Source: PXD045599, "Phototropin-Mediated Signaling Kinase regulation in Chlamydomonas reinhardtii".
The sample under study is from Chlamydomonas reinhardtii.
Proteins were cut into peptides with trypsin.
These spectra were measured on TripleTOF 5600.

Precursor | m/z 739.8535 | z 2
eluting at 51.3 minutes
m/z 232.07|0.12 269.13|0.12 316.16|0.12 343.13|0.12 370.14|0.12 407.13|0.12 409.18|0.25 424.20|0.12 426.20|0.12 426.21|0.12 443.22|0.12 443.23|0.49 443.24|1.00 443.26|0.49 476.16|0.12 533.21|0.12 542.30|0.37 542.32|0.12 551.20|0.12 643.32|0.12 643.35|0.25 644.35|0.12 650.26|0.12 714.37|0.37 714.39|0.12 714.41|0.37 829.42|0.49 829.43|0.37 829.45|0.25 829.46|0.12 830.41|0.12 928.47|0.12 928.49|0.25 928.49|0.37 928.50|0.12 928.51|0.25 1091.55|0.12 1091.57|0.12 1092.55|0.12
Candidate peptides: {"DAGGSYVDATVPGNR": "99%"}
Modifications: none; Chemical formula: C61H95N19O24; Explained intensity: 37%; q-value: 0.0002; Order taken from the database: D1-S5, P12-R15
Peaks accounted for: 370.14 b5-H2O, 426.21 y4-NH3, 443.24 y4, 533.21 b6-H2O, 542.30 y5, 551.20 b6, 643.35 y6, 714.39 y7, 829.42 y8, 928.49 y9, 1091.55 y10, 1092.55 y10 13C